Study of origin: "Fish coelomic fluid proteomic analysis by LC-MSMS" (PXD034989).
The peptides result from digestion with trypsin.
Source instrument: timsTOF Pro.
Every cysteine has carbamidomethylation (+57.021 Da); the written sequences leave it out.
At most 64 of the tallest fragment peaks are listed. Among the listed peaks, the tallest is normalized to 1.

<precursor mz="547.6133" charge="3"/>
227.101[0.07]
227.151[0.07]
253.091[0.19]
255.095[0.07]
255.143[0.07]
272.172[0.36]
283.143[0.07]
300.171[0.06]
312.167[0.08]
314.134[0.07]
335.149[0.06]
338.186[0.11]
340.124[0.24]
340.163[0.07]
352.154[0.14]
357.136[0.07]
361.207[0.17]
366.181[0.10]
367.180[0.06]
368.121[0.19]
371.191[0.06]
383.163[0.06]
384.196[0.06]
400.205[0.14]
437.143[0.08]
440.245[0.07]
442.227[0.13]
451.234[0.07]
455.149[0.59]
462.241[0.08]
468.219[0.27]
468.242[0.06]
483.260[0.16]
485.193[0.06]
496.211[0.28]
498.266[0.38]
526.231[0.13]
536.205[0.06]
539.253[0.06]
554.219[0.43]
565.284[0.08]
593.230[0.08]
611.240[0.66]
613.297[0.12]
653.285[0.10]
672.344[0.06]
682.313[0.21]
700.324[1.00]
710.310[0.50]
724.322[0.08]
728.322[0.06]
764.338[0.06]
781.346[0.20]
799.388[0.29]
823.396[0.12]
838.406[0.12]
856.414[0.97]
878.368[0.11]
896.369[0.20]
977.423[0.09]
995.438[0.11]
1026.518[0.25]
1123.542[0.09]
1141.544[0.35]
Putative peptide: WITVDGLGVSDHDVK, 99%
Molecular formula: C73H113N19O24; Calculated monoisotopic mass: 1639.8206 Da; Precursor error: -1.5 ppm; Backbone bonds with an ion: 9 of 14; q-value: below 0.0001
Fragment annotation:
227.101[0.07] [none]
227.151[0.07] [none]
253.091[0.19] [none]
255.095[0.07] [none]
255.143[0.07] [none]
272.172[0.36] [a2]
283.143[0.07] [none]
300.171[0.06] [b2]
312.167[0.08] [none]
314.134[0.07] [none]
335.149[0.06] [none]
338.186[0.11] [none]
340.124[0.24] [int. SDH]
340.163[0.07] [none]
352.154[0.14] [none]
357.136[0.07] [none]
361.207[0.17] [y3]
366.181[0.10] [none]
367.180[0.06] [none]
368.121[0.19] [int. DHD]
371.191[0.06] [none]
383.163[0.06] [none]
384.196[0.06] [none]
400.205[0.14] [none]
437.143[0.08] [none]
440.245[0.07] [none]
442.227[0.13] [none]
451.234[0.07] [none]
455.149[0.59] [int. SDHD]
462.241[0.08] [none]
468.219[0.27] [none]
468.242[0.06] [none]
483.260[0.16] [none]
485.193[0.06] [none]
496.211[0.28] [none]
498.266[0.38] [y4]
526.231[0.13] [none]
536.205[0.06] [none]
539.253[0.06] [none]
554.219[0.43] [none]
565.284[0.08] [none]
593.230[0.08] [none]
611.240[0.66] [none]
613.297[0.12] [y5]
653.285[0.10] [none]
672.344[0.06] [none]
682.313[0.21] [y6-H2O]
700.324[1.00] [y6]
710.310[0.50] [none]
724.322[0.08] [none]
728.322[0.06] [none]
764.338[0.06] [none]
781.346[0.20] [none]
799.388[0.29] [y7]
823.396[0.12] [none]
838.406[0.12] [y8-H2O]
856.414[0.97] [y8]
878.368[0.11] [none]
896.369[0.20] [none]
977.423[0.09] [none]
995.438[0.11] [none]
1026.518[0.25] [y10]
1123.542[0.09] [y11-H2O]
1141.544[0.35] [y11]